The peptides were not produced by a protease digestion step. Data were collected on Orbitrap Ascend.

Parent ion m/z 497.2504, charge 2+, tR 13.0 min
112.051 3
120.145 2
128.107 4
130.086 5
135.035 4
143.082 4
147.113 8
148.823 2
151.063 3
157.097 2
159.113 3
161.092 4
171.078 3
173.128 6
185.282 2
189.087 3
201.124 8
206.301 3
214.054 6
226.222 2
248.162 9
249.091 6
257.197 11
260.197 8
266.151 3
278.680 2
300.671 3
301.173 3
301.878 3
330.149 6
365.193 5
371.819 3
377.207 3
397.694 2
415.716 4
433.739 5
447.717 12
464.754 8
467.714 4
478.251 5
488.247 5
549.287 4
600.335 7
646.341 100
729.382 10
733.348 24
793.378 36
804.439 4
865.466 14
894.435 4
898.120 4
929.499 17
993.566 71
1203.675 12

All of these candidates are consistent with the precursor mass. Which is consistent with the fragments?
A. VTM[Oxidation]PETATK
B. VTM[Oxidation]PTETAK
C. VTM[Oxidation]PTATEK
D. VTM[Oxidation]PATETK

The answer is D, VTM[Oxidation]PATETK. Matched b and y fragment ions: 8 for A, 7 for B, 8 for C and 10 for D.

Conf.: 99%
Peak annotations: 130.09 = y1-NH3, 147.11 = y1, 173.13 = a2, 201.12 = b2, 248.16 = y2, 249.09 = int. TM[Oxidation], 330.15 = b3-H2O, 377.21 = y3, 415.72 = y8-CH4SO++, 447.72 = y8++, 478.25 = y4, 488.25 = precursor-H2O++, 549.29 = y5, 646.34 = y6, 729.38 = y7-CH4SO, 793.38 = y7, 894.44 = y8